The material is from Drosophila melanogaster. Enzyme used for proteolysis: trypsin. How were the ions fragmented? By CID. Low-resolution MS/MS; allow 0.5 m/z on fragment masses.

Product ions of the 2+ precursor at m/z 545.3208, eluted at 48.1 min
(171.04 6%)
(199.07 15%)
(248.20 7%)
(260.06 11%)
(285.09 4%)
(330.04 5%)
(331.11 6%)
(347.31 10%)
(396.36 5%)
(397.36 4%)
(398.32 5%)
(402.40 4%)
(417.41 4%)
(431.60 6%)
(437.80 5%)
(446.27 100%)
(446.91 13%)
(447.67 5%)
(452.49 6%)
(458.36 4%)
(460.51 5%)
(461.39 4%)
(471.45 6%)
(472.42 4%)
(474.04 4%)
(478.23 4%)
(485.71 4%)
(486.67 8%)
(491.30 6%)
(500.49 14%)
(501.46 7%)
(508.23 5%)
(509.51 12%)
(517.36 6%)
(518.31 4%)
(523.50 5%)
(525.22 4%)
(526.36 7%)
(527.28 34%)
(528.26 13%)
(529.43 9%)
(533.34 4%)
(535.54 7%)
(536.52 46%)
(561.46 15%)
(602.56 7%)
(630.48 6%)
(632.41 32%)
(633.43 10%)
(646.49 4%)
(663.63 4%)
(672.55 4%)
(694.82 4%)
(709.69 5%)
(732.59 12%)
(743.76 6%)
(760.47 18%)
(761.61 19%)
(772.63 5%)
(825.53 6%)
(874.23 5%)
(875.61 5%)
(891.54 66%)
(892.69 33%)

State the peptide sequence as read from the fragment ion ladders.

The neutral mass is 1088.627 Da for the 2+ precursor at m/z 545.3208.

Beginning at water plus a proton (19.018), read the y ions from the C-terminus:
y2 248.20: +229.18 = a gap that may be D + N, or K/Q + T (this step gives no order)
y3 347.31: +99.11 = V
y5 561.46: +214.15 = a gap that may be D + V, or L/I + T (this step gives no order)
y6 632.41: +70.95 = A
y7 760.47: +128.06 = K/Q
y8 891.54: +131.07 = M
Going from the last y ion to the whole peptide (MH+): 198.09 = a gap that may be P + T, or V + V (this step gives no order)

Here is the b series, read from the N-terminus and starting from a proton (1.007):
b2 199.07: +198.06 = a gap that may be P + T, or V + V (this step gives no order)
b4 458.36: +259.29 = a gap that may be C + R, or K/Q + M (this step gives no order)
b6 630.48: +172.12 = a gap that may be A + T, or D + G (this step gives no order)

Joining the ladders at b 630.48 and y 561.46: 101.30 = T
Joining the ladders at b 630.48 and y 347.31: 112.85 = L/I

Combined: (198.06 Da)M(K/Q)ATLV(229.18 Da). These steps give only the mass of each gap. I and L are not distinguished.

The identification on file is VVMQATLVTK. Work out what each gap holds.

198.06 Da is VV, whose residues add up to 198.137.
229.18 Da is TK, whose residues add up to 229.143.
Whole peptide: calculated 1088.626 Da, measured 1088.627.

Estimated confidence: very strong, 99%
Assigned peaks: 248.20: y2; 347.31: y3; 561.46: y5; 632.41: y6; 760.47: y7; 891.54: y8; 446.27: y8++; 199.07: b2; 458.36: b4; 630.48: b6; 825.53: b8-NH3; 536.52: precursor-H2O++; 633.43: y6 isotope; 892.69: y8 isotope